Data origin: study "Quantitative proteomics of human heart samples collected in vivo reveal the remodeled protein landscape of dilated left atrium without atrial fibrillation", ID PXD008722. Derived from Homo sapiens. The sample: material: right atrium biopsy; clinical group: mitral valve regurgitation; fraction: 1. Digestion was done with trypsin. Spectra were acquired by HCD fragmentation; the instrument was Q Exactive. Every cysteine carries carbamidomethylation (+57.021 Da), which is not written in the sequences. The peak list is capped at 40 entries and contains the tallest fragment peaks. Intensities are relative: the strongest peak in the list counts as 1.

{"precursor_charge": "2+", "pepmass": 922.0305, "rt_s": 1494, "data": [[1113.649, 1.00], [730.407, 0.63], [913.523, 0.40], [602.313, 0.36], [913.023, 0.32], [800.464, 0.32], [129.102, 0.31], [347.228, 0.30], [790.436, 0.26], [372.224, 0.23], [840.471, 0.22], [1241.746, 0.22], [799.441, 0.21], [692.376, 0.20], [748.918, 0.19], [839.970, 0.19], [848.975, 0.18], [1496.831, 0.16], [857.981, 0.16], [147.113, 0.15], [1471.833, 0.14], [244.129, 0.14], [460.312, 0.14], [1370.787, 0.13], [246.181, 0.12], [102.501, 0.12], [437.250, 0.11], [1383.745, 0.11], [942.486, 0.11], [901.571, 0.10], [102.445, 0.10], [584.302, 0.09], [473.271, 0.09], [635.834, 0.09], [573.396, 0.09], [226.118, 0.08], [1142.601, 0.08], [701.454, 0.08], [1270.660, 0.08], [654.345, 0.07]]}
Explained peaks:
1113.65 → y10
730.41 → b6
913.52 → prec-NH3++
602.31 → b5
913.02 → prec-H2O++
800.46 → y14++
129.10 → y1-H2O
347.23 → y3
790.44 → b14-H2O++
372.22 → b3
840.47 → b15-H2O++ iso1
1241.75 → y11
799.44 → b14++
692.38 → b12++
748.92 → b13++
839.97 → b15-H2O++
848.98 → b15++
1496.83 → b13
857.98 → y15++
147.11 → y1
1471.83 → y13
244.13 → b2
460.31 → y4
1370.79 → y12
246.18 → y2
1383.75 → b12
942.49 → b8
901.57 → y8
584.30 → b5-H2O
473.27 → b4
635.83 → b11++
573.40 → y5
226.12 → b2-H2O
1142.60 → b10
701.45 → y6
1270.66 → b11
654.35 → internal-PDTVQL
Sequences that fit: {"KDKTEKPDTVQLLTVK": "confident"}
Modified residues: none; Precursor mass error: +0.1 ppm; Matched intensity: 96%; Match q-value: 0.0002; Measured neutral mass: 1842.046 Da; Residues whose order the peaks leave open: P7-D8, T9-V10